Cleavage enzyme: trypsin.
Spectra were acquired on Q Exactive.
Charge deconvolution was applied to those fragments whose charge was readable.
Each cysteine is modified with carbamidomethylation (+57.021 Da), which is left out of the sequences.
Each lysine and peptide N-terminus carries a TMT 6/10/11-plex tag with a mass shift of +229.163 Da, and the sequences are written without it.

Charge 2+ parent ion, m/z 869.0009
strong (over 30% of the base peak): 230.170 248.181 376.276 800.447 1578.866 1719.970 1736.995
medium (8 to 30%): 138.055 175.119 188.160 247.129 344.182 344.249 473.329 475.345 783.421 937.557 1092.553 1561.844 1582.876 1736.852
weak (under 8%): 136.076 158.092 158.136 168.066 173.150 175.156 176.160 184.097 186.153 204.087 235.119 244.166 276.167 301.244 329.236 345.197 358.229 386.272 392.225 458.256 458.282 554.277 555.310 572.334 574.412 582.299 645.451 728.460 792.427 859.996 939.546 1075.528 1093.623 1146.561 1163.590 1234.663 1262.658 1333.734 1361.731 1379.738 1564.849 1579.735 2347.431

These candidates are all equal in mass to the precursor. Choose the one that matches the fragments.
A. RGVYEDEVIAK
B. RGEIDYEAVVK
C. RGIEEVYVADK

The answer is B, RGEIDYEAVVK.

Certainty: high, 99%
Fragment ions: 136.076: immonium Y; 230.170: tag ion; 376.276: y1; 386.272: b1; 475.345: y2; 555.310: b3-NH3; 572.334: b3; 574.412: y3; 582.299: b8 2+; 645.451: y4; 783.421: b5-NH3; 800.447: b5; 859.996: precursor-H2O 2+; 937.557: y6; 1075.528: b7-NH3; 1092.553: b7; 1146.561: b8-NH3; 1163.590: b8; 1234.663: a9; 1262.658: b9; 1333.734: a10; 1361.731: b10; 1736.995: precursor